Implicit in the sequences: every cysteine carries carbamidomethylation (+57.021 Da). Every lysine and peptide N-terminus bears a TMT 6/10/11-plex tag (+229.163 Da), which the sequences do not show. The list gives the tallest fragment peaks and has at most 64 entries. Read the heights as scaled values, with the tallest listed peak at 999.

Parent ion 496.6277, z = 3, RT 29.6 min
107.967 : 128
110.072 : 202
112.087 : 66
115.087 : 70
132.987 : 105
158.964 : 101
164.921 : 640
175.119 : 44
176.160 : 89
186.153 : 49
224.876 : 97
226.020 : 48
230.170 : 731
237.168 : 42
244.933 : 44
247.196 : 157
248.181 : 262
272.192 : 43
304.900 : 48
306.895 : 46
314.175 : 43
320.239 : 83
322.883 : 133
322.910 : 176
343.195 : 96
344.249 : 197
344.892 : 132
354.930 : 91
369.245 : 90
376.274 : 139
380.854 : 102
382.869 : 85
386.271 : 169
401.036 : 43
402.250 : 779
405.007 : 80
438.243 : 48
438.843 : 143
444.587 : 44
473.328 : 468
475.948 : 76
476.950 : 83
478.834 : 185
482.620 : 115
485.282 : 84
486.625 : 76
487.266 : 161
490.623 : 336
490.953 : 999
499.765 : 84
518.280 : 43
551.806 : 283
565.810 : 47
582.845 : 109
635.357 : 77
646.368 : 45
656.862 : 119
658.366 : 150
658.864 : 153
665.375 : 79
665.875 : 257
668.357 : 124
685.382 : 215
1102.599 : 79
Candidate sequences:
  RPSDSSRPK [0.90]
Modified residues: only the fixed ones
Calculated mass: 1486.8622 Da
Mass error: -0.6 ppm
Explained intensity: 46%
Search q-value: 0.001
Neutral mass: 1486.861 Da
Order not fixed by the main ion series: P2-D4, S5-R7
Ions assigned:
parent-NH3+++ 490.953
y5++ 402.250
intact tag 230.170
y2 473.328
parent-H2O+++ 490.623
y8++ 551.806
b4 685.382
b1 386.271
y1 376.274
b4-NH3 668.357
b4++ 343.195
b7-NH3++ 499.765
y8 1102.599
imm R-NH3 112.087
y2++ 237.168

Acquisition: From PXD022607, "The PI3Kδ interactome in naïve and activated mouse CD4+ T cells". The biological material was derived from Mus musculus. Experimental condition: material: CD4+ T cell blasts; extract: streptavidin affinity purification; mixed: p110δ-AviTag vs control pull-down, unstimulated vs TCR-stimulated. The protease used was trypsin. Precursors were fragmented using HCD; instrument: Q Exactive Plus.